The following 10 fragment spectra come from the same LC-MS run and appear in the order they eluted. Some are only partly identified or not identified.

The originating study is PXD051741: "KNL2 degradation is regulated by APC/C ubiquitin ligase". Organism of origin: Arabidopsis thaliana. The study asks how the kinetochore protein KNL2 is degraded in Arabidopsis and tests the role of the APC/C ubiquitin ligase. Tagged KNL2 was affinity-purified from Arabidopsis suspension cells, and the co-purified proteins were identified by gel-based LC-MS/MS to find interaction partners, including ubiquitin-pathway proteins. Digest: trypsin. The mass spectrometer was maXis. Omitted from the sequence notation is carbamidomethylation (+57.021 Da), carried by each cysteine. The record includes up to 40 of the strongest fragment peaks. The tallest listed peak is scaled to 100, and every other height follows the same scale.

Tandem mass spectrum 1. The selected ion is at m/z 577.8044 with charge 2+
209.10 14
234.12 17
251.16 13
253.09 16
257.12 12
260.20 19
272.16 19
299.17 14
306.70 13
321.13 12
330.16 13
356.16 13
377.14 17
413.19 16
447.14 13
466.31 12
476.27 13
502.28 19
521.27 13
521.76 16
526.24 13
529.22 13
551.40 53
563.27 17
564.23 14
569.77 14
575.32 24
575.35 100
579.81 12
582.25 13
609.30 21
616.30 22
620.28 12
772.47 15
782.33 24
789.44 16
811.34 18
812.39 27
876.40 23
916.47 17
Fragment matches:
251.16: b2
260.20: y2
521.27: y9²⁺
564.23: b5-H2O
582.25: b5
789.44: y7
Best match: IHDESLAELK
How sure: probable, 90%
Modified residues: none; Molecular formula: C50H83N13O18; Measured neutral mass: 1153.594 Da

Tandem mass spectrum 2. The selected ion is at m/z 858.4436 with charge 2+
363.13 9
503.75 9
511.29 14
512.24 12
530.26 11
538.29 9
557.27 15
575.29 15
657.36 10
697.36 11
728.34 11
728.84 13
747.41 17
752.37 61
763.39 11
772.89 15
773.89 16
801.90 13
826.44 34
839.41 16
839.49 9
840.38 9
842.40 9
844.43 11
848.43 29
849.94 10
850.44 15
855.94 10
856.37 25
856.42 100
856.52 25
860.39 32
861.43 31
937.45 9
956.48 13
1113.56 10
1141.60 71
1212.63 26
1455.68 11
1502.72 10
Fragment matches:
511.29: b6-CH4SO
557.27: b6-H2O
575.29: b6
697.36: y6
728.84: b14²⁺
752.37: y14²⁺
801.90: y15²⁺
826.44: precursor-CH4SO²⁺
844.43: y7
849.94: precursor-NH3²⁺
850.44: precursor-NH3²⁺ isotope
1141.60: y10
1212.63: y11
Best match: LVGSM(ox)APTVFGHQDIK
How sure: probable, 90%
Modified residues: oxidation on M5; Molecular formula: C76H122N20O23S; Measured neutral mass: 1714.873 Da

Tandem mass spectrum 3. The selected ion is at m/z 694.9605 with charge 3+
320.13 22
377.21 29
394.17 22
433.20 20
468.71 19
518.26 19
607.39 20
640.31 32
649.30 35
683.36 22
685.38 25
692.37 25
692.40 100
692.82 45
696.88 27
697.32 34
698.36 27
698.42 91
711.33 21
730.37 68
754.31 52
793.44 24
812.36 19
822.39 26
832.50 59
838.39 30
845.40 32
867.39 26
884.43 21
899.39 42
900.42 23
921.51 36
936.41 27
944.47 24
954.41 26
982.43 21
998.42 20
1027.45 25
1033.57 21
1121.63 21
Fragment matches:
377.21: y3
468.71: b9-H2O²⁺
754.31: b7
822.39: y6
867.39: b8
936.41: b9-H2O
954.41: b9
982.43: y7
Best match: HDGEVTDLSM(ox)CQWMTTR
How sure: uncertain, 60%
Also possible: HDGEVTDLSMCQWM(ox)TTR, outside chance, 30%
Measured neutral mass: 2081.860 Da

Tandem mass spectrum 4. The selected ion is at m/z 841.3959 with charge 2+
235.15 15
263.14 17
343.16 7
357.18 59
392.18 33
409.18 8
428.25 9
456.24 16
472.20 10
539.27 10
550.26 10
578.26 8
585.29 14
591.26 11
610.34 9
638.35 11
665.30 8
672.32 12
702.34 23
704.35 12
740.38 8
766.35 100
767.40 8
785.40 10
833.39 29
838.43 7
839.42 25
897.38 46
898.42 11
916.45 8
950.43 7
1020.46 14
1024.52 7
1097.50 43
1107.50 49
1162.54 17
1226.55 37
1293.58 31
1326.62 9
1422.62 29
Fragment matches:
357.18: b3
409.18: y3
428.25: a4
456.24: b4
472.20: DQVE internal
585.29: b5
672.32: b6
702.34: y6-CH4SO
766.35: y6
785.40: b7
833.39: y7-CH4SO
897.38: y7
1097.50: y9
1162.54: y10-CH4SO
1226.55: y10
Best match: IDQVESLMPLM(ox)DM(ox)K
How sure: secure, 99%
Modified residues: oxidation on M11 and oxidation on M13; Molecular formula: C70H120N16O25S3; Measured neutral mass: 1680.777 Da

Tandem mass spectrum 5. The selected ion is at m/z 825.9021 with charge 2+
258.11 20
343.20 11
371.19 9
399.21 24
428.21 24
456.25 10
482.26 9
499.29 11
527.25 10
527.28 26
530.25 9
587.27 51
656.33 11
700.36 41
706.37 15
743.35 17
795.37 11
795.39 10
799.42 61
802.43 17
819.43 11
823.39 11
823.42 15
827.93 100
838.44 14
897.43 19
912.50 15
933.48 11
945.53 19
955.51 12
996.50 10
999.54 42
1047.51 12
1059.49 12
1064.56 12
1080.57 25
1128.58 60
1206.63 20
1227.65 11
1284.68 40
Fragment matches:
897.43: y7
996.50: y8
1206.63: y10
Best match: SDQNPIVYIEDTTR
How sure: uncertain, 60%
Measured neutral mass: 1649.790 Da

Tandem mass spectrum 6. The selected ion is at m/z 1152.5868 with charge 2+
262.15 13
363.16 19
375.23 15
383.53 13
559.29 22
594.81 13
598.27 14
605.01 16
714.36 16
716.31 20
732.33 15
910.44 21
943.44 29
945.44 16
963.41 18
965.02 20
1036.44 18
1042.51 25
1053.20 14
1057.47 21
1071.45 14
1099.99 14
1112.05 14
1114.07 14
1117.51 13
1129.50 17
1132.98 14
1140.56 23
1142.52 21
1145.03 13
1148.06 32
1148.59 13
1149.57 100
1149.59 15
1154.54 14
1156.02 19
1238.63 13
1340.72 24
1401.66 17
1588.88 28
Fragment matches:
262.15: y2
375.23: y3
716.31: b7
943.44: b9
965.02: y18²⁺
1588.88: y14
Best match: SCQGPSVQVSPNTVDFILISR
How sure: probable, 90%
Modified residues: only the fixed ones; Molecular formula: C99H162N28O33S; Measured neutral mass: 2303.159 Da

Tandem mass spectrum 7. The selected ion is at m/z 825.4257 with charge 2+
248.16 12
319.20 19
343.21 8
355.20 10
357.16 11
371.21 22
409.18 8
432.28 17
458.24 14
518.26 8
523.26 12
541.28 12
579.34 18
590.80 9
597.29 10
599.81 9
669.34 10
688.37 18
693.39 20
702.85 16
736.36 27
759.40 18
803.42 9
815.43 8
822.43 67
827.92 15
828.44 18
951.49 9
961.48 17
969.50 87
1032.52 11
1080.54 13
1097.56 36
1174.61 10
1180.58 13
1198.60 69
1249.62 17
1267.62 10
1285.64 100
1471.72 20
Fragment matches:
371.21: y9-H2O²⁺
458.24: b5-H2O
518.26: y6
688.37: y8
759.40: y9
961.48: y11
1032.52: y12
1174.61: y14
Best match: GALSFAAAAMAGLGAASGR
How sure: probable, 90%
Modified residues: none; Molecular formula: C70H116N22O22S; Measured neutral mass: 1648.837 Da

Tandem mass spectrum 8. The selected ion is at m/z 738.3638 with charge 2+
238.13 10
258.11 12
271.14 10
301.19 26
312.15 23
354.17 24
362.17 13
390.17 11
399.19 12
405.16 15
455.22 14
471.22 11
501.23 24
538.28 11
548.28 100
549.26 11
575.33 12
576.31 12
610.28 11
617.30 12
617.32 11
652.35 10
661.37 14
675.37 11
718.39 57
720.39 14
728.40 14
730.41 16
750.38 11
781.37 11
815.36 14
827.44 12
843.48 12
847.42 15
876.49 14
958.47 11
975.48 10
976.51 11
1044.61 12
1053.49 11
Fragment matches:
354.17: b3
501.23: b4
548.28: y4
661.37: y5
718.39: y6
815.36: b7
958.47: y8-NH3
975.48: y8
Best match: (pyro)-QELFEQGLPFER
How sure: probable, 85%
Modified residues: cyclisation to pyroglutamate on the N-terminus; Molecular formula: C68H98N16O21; Measured neutral mass: 1474.713 Da

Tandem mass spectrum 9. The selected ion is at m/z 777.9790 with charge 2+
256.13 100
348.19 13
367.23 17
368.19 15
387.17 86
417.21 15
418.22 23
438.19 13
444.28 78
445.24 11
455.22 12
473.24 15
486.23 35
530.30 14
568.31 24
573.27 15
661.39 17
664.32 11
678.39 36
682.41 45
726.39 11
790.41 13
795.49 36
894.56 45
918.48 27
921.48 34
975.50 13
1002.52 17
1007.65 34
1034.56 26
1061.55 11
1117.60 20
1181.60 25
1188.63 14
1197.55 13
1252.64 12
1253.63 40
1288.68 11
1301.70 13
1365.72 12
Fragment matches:
348.19: b3
417.21: b4-H2O
530.30: b5-H2O
661.39: b6
682.41: y6
795.49: y7
894.56: y8
1007.65: y9
Best match: ALYSILVLPLVEPK
How sure: probable, 90%
Modified residues: none; Molecular formula: C76H127N15O19; Measured neutral mass: 1553.943 Da

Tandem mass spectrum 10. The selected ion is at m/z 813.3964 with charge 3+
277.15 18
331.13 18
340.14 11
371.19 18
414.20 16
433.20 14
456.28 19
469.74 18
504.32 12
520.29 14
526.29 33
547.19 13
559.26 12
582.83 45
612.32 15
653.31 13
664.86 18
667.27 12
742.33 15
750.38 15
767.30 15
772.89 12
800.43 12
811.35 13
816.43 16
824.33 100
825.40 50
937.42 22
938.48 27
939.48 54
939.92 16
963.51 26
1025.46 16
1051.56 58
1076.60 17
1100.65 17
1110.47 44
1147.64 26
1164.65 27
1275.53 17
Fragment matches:
340.14: b3
469.74: b9²⁺
526.29: b10²⁺
582.83: b11²⁺
767.30: y7
824.33: y8
825.40: b8
937.42: y9
938.48: b9
1051.56: b10
1164.65: b11
Best match: HAMDLSGLLLLYSSLGDADGMMK
How sure: probable, 90%
Modified residues: none; Molecular formula: C105H172N26O34S3; Measured neutral mass: 2437.167 Da